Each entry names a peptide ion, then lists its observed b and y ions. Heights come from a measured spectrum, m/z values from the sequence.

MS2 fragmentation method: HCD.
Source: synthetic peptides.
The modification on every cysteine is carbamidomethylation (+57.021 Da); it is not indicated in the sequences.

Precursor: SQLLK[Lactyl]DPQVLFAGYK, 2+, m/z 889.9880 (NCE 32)
[
147.113 [17] <y1>
216.098 [100] <b2>
329.182 [71] <b3>
367.198 [12] <y3>
438.235 [7] <y4>
442.266 [18] <b4>
585.303 [35] <y5>
642.382 [3] <b5>
698.387 [12] <y6>
757.409 [2] <b6>
1022.567 [73] <y9>
1137.594 [4] <y10>
1337.710 [15] <y11>
1450.794 [7] <y12>
]

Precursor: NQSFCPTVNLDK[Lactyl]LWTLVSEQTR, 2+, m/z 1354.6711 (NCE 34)
[
175.119 [30] <y1>
243.109 [100] <b2>
276.167 [9] <y2>
330.141 [37] <b3>
404.225 [23] <y3>
477.209 [8] <b4>
533.268 [14] <y4>
620.300 [97] <y5>
719.368 [60] <y6>
832.452 [44] <y7>
933.500 [69] <y8>
1119.579 [85] <y9>
1232.663 [29] <y10>
1432.779 [39] <y11>
1547.806 [31] <y12>
1660.891 [13] <y13>
1774.933 [30] <y14>
1874.002 [5] <y15>
]

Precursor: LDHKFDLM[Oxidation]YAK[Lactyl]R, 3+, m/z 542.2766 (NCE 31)
[
175.119 [100] <y1>
229.118 [51] <b2>
305.171 [7] <y4++>
321.174 [13] <b5++>
366.177 [14] <b3>
375.235 [35] <y2>
378.687 [10] <b6++>
378.689 [10] <y5++>
435.229 [17] <b7++>
435.231 [17] <y6++>
446.272 [50] <y3>
492.745 [14] <y7++>
494.272 [8] <b4>
508.747 [1] <b8++>
609.336 [97] <y4>
630.326 [36] <y9++>
641.341 [16] <b5>
698.856 [24] <y10++>
756.367 [56] <b6>
756.369 [56] <y11++>
756.371 [56] <y5>
869.452 [9] <b7>
869.455 [9] <y6>
984.482 [10] <y7>
1131.550 [6] <y8>
]

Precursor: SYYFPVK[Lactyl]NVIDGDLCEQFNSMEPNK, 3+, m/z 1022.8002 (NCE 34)
[
147.113 [9] <y1>
244.129 [7] <y4++>
251.103 [41] <b2>
261.156 [17] <y2>
358.208 [100] <y3>
414.166 [39] <b3>
487.251 [12] <y4>
561.234 [5] <b4>
618.292 [7] <y5>
642.337 [2] <b10++>
658.287 [2] <b5>
705.324 [14] <y6>
757.356 [1] <b6>
819.367 [19] <y7>
948.909 [1] <y16++>
957.472 [3] <b7>
966.435 [21] <y8>
1071.515 [4] <b8>
1094.494 [10] <y9>
1170.583 [7] <b9>
1223.536 [9] <y10>
]

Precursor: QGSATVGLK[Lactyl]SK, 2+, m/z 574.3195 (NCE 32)
[
147.113 [11] <y1>
186.087 [13] <b2>
234.145 [25] <y2>
273.119 [9] <b3>
344.156 [1] <b4>
352.221 [1] <y6++>
402.745 [3] <y7++>
434.261 [23] <y3>
544.273 [1] <b6>
547.345 [14] <y4>
604.366 [100] <y5>
703.435 [39] <y6>
804.483 [28] <y7>
875.520 [15] <y8>
962.552 [13] <y9>
1019.573 [12] <y10>
]

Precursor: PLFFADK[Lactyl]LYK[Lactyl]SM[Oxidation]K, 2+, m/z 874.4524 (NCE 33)
[
147.113 [36] <y1>
211.144 [100] <b2>
294.148 [8] <y2>
358.213 [33] <b3>
381.180 [10] <y3>
505.281 [12] <b4>
581.296 [9] <y4>
622.316 [10] <y9++>
744.360 [19] <y5>
1057.560 [13] <y7>
1172.587 [10] <y8>
1243.624 [13] <y9>
1390.692 [14] <y10>
]

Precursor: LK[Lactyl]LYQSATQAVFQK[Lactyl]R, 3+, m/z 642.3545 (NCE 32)
[
175.119 [88] <y1>
252.150 [5] <y3++>
295.681 [6] <b4++>
314.207 [55] <b2>
325.685 [2] <y4++>
375.235 [31] <y2>
410.737 [8] <y6++>
427.292 [4] <b3>
438.745 [5] <b7++>
503.294 [42] <y3>
525.291 [6] <y8++>
553.298 [4] <b9++>
588.817 [6] <b10++>
590.355 [22] <b4>
604.325 [63] <y10++>
650.362 [100] <y4>
668.354 [10] <y11++>
718.413 [22] <b5>
749.430 [57] <y5>
806.428 [5] <y13++>
820.468 [91] <y6>
876.483 [16] <b7>
948.526 [24] <y7>
1049.574 [19] <y8>
1120.611 [2] <y9>
1176.626 [6] <b10>
]

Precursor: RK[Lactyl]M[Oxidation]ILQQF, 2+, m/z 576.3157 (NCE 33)
[
166.086 [29] <y1>
294.145 [16] <y2>
309.176 [13] <b4++>
357.224 [5] <b2>
365.718 [10] <b5++>
422.203 [3] <y3>
429.747 [4] <b6++>
493.776 [5] <b7++>
498.265 [3] <y7++>
504.260 [30] <b3>
617.344 [100] <b4>
730.428 [95] <b5>
858.487 [72] <b6>
986.545 [9] <b7>
]

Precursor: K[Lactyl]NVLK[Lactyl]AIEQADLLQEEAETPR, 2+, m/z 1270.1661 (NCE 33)
[
175.119 [25] <y1>
272.172 [29] <y2>
315.166 [74] <b2>
373.219 [27] <y3>
414.235 [100] <b3>
527.319 [36] <b4>
573.299 [22] <y5>
702.342 [16] <y6>
798.472 [21] <b6>
831.384 [24] <y7>
959.443 [24] <y8>
1072.527 [24] <y9>
1185.611 [56] <y10>
1300.638 [36] <y11>
1371.675 [41] <y12>
1499.734 [41] <y13>
1628.776 [70] <y14>
1741.860 [44] <y15>
1812.897 [73] <y16>
]

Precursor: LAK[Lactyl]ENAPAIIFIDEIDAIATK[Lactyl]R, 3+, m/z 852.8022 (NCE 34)
[
175.119 [69] <y1>
185.128 [6] <b2>
375.235 [16] <y2>
385.245 [18] <b3>
398.714 [13] <b7++>
434.232 [11] <b8++>
476.283 [35] <y3>
480.280 [4] <y8++>
490.774 [20] <b9++>
514.287 [9] <b4>
547.316 [92] <b10++>
547.320 [92] <y4>
620.850 [3] <b11++>
628.330 [13] <b5>
660.404 [40] <y5>
699.367 [45] <b6>
731.441 [70] <y6>
796.420 [5] <b7>
799.427 [8] <b14++>
846.468 [100] <y7>
867.457 [48] <b8>
929.520 [44] <y16++>
959.552 [42] <y8>
980.541 [55] <b9>
1088.595 [29] <y9>
1093.625 [28] <b10>
1203.622 [79] <y10>
1240.694 [12] <b11>
1316.706 [36] <y11>
1463.774 [28] <y12>
1576.858 [5] <y13>
]

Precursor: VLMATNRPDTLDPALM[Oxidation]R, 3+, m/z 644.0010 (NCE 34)
[
175.119 [35] <y1>
213.160 [69] <b2>
302.168 [12] <y5++>
344.200 [7] <b3>
416.223 [2] <y7++>
506.276 [5] <y4>
603.328 [100] <y5>
718.355 [6] <y6>
758.383 [22] <y13++>
793.901 [45] <y14++>
859.422 [56] <y15++>
915.964 [9] <y16++>
932.487 [12] <y8>
998.509 [3] <b9>
1144.567 [7] <y10>
1327.667 [5] <b12>
]

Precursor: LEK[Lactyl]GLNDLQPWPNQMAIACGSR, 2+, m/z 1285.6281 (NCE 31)
[
175.119 [90] <y1>
243.134 [5] <b2>
319.172 [58] <y3>
443.250 [100] <b3>
500.271 [72] <b4>
613.356 [52] <b5>
663.324 [5] <y6>
727.398 [32] <b6>
842.425 [73] <b7>
918.951 [2] <b15++>
955.509 [42] <b8>
993.460 [13] <y9>
1083.568 [54] <b9>
1164.565 [5] <y20++>
1366.700 [26] <b11>
1487.688 [3] <y13>
1705.854 [11] <b14>
1728.831 [3] <y15>
1957.901 [3] <y17>
]

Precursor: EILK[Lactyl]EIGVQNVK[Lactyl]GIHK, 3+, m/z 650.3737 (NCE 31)
[
147.113 [100] <y1>
243.134 [78] <b2>
284.172 [32] <y2>
356.218 [7] <b3>
397.256 [10] <y3>
428.245 [1] <b7++>
434.256 [4] <y7++>
454.277 [34] <y4>
498.285 [7] <y8++>
576.330 [17] <y10++>
632.872 [1] <y11++>
654.393 [39] <y5>
685.377 [70] <b5>
697.394 [29] <y12++>
753.462 [12] <y6>
797.452 [8] <y13++>
798.461 [8] <b6>
853.994 [9] <y14++>
855.482 [4] <b7>
867.505 [32] <y7>
954.551 [14] <b8>
995.563 [33] <y8>
1082.609 [1] <b9>
1151.653 [29] <y10>
1264.737 [8] <y11>
1393.780 [6] <y12>
]